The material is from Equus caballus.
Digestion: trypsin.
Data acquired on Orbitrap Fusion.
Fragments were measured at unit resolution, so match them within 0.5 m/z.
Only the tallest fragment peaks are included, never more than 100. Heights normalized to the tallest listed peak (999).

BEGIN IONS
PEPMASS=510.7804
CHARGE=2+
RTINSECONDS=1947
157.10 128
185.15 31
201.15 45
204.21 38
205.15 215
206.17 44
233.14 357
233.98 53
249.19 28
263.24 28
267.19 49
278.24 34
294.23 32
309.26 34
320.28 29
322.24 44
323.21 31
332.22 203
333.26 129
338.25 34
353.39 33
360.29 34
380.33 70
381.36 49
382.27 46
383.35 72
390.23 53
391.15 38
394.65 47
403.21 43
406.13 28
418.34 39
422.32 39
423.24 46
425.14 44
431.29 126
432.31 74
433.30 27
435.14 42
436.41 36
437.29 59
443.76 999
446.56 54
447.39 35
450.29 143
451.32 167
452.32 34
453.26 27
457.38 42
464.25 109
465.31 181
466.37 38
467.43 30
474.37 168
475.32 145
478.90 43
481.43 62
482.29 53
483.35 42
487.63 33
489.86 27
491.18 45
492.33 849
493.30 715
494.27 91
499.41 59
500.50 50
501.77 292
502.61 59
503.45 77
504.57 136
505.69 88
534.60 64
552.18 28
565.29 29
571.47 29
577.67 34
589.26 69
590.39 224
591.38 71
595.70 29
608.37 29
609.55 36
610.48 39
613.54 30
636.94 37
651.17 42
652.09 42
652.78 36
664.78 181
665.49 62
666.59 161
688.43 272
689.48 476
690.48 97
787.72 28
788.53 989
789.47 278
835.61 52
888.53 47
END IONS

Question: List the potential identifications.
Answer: TMVVSIWGK
How sure: almost certain

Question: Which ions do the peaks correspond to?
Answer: 204.21 (y2) | 205.15 (a2) | 233.14 (b2) | 332.22 (b3) | 390.23 (y3) | 431.29 (b4) | 451.32 (y8-18^2) | 501.77 (p-18^2) | 503.45 (y4) | 590.39 (y5) | 591.38 (y5 isotope) | 689.48 (y6) | 690.48 (y6 isotope) | 788.53 (y7) | 789.47 (y7 isotope)

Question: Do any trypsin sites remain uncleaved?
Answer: Missed cleavages: none.